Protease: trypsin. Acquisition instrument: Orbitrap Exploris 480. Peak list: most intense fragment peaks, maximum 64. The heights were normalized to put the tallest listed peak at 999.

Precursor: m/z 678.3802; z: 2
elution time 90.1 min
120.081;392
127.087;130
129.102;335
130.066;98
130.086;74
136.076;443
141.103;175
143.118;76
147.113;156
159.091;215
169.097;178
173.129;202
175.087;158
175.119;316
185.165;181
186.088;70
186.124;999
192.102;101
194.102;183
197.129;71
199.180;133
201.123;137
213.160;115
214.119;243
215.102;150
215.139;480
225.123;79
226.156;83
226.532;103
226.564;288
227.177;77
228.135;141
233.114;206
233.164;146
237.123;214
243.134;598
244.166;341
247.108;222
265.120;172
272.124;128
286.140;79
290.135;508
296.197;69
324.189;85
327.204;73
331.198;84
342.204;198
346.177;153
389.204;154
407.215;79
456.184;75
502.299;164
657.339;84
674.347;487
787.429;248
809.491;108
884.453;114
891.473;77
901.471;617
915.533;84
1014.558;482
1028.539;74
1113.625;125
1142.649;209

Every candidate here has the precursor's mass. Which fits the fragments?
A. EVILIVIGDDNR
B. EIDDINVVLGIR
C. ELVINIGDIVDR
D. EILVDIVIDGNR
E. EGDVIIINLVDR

C = ELVINIGDIVDR. How many b and y ions does each candidate match? 4 for A, 3 for B, 9 for C, 5 for D and 2 for E.

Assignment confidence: 99%
Assigned peaks:
- 175.12: y1
- 215.14: a2
- 225.12: b2-H2O
- 243.13: b2
- 286.14: internal IGD
- 324.19: b3-H2O
- 327.20: internal VIN
- 342.20: b3
- 502.30: y4
- 674.35: y6
- 787.43: y7
- 884.45: y8-NH3
- 901.47: y8
- 1014.56: y9
- 1113.63: y10